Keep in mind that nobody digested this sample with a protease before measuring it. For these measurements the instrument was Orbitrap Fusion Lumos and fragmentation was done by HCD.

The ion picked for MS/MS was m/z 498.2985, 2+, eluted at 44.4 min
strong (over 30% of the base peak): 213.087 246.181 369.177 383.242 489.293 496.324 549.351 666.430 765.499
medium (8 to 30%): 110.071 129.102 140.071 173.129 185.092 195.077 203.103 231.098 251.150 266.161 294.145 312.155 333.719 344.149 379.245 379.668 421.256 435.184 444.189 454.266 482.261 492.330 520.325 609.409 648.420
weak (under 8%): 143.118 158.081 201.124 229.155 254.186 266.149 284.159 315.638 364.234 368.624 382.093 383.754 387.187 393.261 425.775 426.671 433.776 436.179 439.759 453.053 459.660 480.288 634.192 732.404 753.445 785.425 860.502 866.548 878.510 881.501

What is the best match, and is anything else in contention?
ETVGILHKV
Est. probability: 0.99
Competing matches: none

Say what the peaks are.
y6 at 666.43, p-18^2 at 489.29, y7 at 765.50, y4 at 496.32, b2-18 at 213.09, y3 at 383.24, y2 at 246.18, b4-18 at 369.18, b2 at 231.10, int HK at 266.16, int GILH at 421.26, b3-18 at 312.16, a2 at 203.10, int LH at 251.15, y6^2 at 333.72, int LHK at 379.25, y5 at 609.41, b5-18 at 482.26, int TV-28 at 173.13, imm H at 110.07, int ILHK at 492.33, b8^2 at 439.76, y8^2 at 433.78, b8 at 878.51, y8 at 866.55, int TV at 201.12, y2-17 at 229.16, b4 at 387.19, b8-18 at 860.50, int ILH at 364.23, b7-18 at 732.40